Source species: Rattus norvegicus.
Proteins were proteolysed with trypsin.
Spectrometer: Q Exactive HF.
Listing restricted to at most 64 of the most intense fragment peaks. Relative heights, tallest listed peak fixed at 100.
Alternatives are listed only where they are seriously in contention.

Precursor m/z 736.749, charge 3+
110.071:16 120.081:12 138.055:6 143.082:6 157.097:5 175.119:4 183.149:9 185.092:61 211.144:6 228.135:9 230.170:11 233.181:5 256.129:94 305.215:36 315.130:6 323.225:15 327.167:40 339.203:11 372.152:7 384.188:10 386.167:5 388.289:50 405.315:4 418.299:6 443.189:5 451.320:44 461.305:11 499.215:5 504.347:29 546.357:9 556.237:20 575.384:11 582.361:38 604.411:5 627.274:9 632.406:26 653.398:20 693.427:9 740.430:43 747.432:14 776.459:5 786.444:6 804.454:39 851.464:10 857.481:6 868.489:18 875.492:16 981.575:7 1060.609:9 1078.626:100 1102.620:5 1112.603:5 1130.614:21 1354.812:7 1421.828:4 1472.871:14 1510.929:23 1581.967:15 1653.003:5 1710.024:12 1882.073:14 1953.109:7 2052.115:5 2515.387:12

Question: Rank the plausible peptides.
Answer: [Acetyl]-AAAAGDGAAK[TMTpro]PLQSAMK[TMTpro] (very high, 99%)

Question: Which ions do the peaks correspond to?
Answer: 451.320 -> y1 | 582.361 -> y2 | 653.398 -> y3 | 740.430 -> y4 | 868.489 -> y5 | 981.575 -> y6 | 1078.626 -> y7 | 1510.929 -> y8 | 1581.967 -> y9 | 1653.003 -> y10 | 1710.024 -> y11 | 1882.073 -> y13 | 1953.109 -> y14 | 185.092 -> b2 | 256.129 -> b3 | 327.167 -> b4 | 384.188 -> b5 | 499.215 -> b6 | 556.237 -> b7 | 627.274 -> b8 | 1130.614 -> b10 | 851.464 -> y5-NH3 | 1060.609 -> y7-H2O | 1112.603 -> b10-H2O | 157.097 -> a2 | 228.135 -> a3 | 1102.620 -> a10 | 143.082 -> internal-AA | 183.149 -> internal-PL-CO | 211.144 -> internal-PL | 315.130 -> internal-AAGD | 339.203 -> internal-PLQ | 504.347 -> internal-AK[TMTpro] | 575.384 -> internal-AAK[TMTpro] | 632.406 -> internal-GAAK[TMTpro] | 305.215 -> intact tag

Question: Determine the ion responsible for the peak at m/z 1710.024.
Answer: The signal at m/z 1710.024 is annotated y11: the last 11 residues (GAAKPLQSAMK), charge 1+.